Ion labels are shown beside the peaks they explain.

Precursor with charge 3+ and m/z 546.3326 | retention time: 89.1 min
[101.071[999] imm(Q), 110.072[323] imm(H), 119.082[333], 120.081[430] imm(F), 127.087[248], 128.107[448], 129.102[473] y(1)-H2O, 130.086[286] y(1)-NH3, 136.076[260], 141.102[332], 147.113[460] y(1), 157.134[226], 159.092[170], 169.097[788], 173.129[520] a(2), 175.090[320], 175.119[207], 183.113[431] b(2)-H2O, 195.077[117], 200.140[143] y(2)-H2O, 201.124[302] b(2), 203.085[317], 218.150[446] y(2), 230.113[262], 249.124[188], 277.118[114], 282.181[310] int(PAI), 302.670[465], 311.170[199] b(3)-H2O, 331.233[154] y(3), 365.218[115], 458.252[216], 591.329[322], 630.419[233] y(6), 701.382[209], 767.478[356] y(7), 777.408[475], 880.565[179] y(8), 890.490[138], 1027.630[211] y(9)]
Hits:
1. VTQPAIFLHSVILAK - 0.99
PTMs: none; Precursor error: +2.9 ppm; Intensity explained: 51%; Cleavages seen: 8 of 14; Precursor neutral mass: 1635.976 Da; Order not shown by the fragments: V1-T2, Q3-I6, S10-I12

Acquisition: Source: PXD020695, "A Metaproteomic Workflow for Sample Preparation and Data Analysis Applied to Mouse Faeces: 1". Recorded for this sample: organism: mouse gut metagenome; material: faeces. Proteolysis: trypsin. Run on Q Exactive HF, fragmented with HCD.